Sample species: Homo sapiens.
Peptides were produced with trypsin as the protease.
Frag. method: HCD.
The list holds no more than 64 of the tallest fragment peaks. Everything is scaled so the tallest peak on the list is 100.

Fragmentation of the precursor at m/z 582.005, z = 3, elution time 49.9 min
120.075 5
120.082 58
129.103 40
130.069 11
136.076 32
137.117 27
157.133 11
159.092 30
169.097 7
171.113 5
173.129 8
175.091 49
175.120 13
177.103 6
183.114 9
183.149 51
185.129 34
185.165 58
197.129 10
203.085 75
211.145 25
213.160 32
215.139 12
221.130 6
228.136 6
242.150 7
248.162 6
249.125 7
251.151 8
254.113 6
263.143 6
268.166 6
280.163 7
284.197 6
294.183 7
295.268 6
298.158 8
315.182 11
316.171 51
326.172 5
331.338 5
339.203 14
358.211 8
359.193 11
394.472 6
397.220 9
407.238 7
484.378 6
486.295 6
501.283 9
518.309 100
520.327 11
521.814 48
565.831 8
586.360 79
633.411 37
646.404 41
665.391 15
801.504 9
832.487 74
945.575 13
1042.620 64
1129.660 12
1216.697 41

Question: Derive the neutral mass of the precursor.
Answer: 1742.993 Da, where the mass equals 3 times (m/z − 1.00728).

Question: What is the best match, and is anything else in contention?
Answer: MALVLSSPLWKPVFR - 99%

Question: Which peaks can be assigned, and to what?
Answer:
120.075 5 unknown
120.082 58 F immonium
129.103 40 unknown
130.069 11 unknown
136.076 32 unknown
137.117 27 unknown
157.133 11 int AL-CO
159.092 30 W immonium
169.097 7 unknown
171.113 5 unknown
173.129 8 unknown
175.091 49 a_2
175.120 13 y_1
177.103 6 unknown
183.114 9 unknown
183.149 51 int PL-CO
185.129 34 int AL
185.165 58 int LV-CO
197.129 10 int PV
203.085 75 b_2
211.145 25 int PL
213.160 32 int LV
215.139 12 unknown
221.130 6 unknown
228.136 6 unknown
242.150 7 unknown
248.162 6 unknown
249.125 7 unknown
251.151 8 unknown
254.113 6 unknown
263.143 6 unknown
268.166 6 unknown
280.163 7 unknown
284.197 6 int ALV
294.183 7 unknown
295.268 6 unknown
298.158 8 b_3-H2O
315.182 11 int WK
316.171 51 b_3
326.172 5 unknown
331.338 5 unknown
339.203 14 unknown
358.211 8 unknown
359.193 11 unknown
394.472 6 unknown
397.220 9 b_4-H2O
407.238 7 unknown
484.378 6 unknown
486.295 6 unknown
501.283 9 y_4-NH3
518.309 100 y_4
520.327 11 unknown
521.814 48 y_8 2+
565.831 8 unknown
586.360 79 unknown
633.411 37 unknown
646.404 41 y_5
665.391 15 y_11 2+
801.504 9 unknown
832.487 74 y_6
945.575 13 y_7
1042.620 64 y_8
1129.660 12 y_9
1216.697 41 y_10

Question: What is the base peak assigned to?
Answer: m/z 518.309 is identified as y_4, representing the last 4 residues (PVFR), charge 1+.

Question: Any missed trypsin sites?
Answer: None present.

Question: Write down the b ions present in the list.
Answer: b2 and b3.

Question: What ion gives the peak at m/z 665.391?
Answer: You are looking at y_11 2+ at m/z 665.391, which corresponds to the last 11 residues (LSSPLWKPVFR), charge 2+.